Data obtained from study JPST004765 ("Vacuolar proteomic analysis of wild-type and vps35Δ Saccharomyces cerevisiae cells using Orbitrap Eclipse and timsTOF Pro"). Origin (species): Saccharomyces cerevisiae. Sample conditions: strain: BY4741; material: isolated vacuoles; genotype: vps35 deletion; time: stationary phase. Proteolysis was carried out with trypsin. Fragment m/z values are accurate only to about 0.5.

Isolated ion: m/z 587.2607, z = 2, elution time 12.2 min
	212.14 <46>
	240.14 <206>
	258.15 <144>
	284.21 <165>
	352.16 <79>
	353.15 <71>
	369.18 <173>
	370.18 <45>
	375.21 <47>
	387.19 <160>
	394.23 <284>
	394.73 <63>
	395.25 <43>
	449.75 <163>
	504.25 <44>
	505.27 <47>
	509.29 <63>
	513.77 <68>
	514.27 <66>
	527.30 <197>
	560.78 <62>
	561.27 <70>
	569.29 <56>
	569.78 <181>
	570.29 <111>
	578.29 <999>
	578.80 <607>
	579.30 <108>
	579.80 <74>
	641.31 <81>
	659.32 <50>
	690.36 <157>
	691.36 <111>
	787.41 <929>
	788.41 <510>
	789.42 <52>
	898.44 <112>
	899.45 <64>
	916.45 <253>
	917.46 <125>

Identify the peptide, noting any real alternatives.
EQEPYNEHK, confident, 99%

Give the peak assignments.
  240.14 b2-H2O
  258.15 b2
  284.21 y2
  369.18 b3-H2O
  387.19 b3
  394.23 y6²⁺
  449.75 y7-H2O²⁺
  509.29 y4-H2O
  513.77 y8-H2O²⁺
  527.30 y4
  578.29 precursor-H2O²⁺
  690.36 y5
  787.41 y6
  788.41 y6 iso1
  898.44 y7-H2O
  916.45 y7
  917.46 y7 iso1

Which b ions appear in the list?
b2 and b3.

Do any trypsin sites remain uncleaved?
None present.

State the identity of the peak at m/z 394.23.
The ion y6²⁺ accounts for m/z 394.23: the last 6 residues (PYNEHK), charge 2+.

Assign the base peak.
m/z 578.29, ion precursor-H2O²⁺, the whole peptide after loss of water.